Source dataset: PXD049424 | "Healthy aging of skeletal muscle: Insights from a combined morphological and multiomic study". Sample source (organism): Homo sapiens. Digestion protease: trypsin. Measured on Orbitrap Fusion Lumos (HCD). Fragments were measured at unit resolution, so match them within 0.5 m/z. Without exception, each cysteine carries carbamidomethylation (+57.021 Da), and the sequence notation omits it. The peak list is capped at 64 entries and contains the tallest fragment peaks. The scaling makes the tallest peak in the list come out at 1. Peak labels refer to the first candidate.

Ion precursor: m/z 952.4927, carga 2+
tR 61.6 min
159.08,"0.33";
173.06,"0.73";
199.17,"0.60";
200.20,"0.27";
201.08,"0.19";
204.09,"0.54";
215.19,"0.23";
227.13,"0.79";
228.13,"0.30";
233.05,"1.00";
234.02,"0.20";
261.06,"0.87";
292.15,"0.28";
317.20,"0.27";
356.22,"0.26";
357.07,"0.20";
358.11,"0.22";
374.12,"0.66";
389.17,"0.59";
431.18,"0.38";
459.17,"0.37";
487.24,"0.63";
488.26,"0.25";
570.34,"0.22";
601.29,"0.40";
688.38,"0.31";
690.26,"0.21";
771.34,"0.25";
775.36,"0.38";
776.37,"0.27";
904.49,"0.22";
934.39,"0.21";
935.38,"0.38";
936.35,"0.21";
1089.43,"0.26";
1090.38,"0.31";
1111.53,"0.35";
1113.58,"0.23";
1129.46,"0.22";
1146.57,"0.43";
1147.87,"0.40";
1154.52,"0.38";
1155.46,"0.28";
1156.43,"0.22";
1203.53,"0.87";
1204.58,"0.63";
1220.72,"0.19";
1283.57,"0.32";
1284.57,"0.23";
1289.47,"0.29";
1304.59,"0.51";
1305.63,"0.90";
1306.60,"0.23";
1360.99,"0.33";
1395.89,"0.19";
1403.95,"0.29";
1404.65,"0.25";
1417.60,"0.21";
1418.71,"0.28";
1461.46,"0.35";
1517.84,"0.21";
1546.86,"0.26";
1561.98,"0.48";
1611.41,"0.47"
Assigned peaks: 204.09 is y2 +GK, 317.20 is y3 +L, 431.18 is y4 +N, 601.29 is y6 +GL, 688.38 is y7 +S, 775.36 is y8 +S, 904.49 is y9 +E, 1089.43 is y11 +GQ, 1146.57 is y12 +G, 1203.53 is y13 +G, 1304.59 is y14 +T, 1417.60 is y15 +L, 1546.86 is y16 +E, 227.13 is b2 +LI, 358.11 is b3 +M, 487.24 is b4 +E, 1111.53 is b11-H2O, 199.17 is a2, 459.17 is a4, 1129.46 is b11 or y12-NH3, 488.26 is b4 M+1, 1204.58 is y13 M+1
Best match: LIMELTGGGQESSGLNLGK, 99%
Mods: none | Formula: C80H138N22O29S | Error: -0.6 ppm | Share of listed intensity explained: 38% | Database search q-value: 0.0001 | Protein match: Myozenin-1 (MYOZ1, Q9NP98) | Residues: 18-36 | Protein's organism: Homo sapiens | Measured neutral mass: 1902.971 Da | Order not shown by the fragments: G9-Q10, G14-L15, G18-K19